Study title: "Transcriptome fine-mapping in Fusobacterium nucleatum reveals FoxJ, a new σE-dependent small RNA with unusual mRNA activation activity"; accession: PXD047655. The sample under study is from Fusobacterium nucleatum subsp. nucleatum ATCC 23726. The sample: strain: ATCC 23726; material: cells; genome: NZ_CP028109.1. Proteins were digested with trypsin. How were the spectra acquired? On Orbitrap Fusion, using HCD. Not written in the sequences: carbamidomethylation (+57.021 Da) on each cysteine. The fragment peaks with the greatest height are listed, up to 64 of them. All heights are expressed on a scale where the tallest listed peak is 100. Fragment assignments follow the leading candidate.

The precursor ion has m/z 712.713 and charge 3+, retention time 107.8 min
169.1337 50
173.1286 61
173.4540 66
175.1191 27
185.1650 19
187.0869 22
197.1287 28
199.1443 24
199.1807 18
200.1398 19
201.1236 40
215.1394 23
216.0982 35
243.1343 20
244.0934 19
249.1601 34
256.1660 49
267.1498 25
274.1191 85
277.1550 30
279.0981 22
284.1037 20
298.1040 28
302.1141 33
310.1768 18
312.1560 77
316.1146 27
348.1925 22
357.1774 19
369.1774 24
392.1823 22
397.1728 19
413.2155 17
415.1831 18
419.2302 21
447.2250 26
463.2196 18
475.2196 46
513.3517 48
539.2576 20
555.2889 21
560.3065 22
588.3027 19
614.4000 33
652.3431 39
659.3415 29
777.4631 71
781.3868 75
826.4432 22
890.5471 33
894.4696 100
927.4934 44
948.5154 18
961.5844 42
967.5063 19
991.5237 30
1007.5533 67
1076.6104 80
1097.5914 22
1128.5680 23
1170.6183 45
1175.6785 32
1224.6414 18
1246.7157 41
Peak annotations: 413.2155 [y3 +HEK], 555.2889 [y5 +AA], 826.4432 [y8 +SAI], 927.4934 [y9 +T], 1097.5914 [y11 +GL], 316.1146 [b3 +EAD], 415.1831 [b4 +V], 298.1040 [b3-H2O], 397.1728 [b4-H2O]
Possible identities:
* EADVVVIGAGGAGLTSAIAAHEK (0.90)
PTMs: none
Explained intensity: 10%
Backbone bonds with an ion: 7 of 22
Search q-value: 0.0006
Source protein: Urocanate reductase (HMPREF0397_1462, D5RE27)
Observed mass: 2135.117 Da
Apparently also in the isolation window: DWPVDYIAVDAIYTPIRK [z=3] - 302.1141 [b2], 513.3517 [y4], 614.4000 [y5], 777.4631 [y6], 890.5471 [y7], 961.5844 [y8], 1076.6104 [y9], 1175.6785 [y10], 1246.7157 [y11]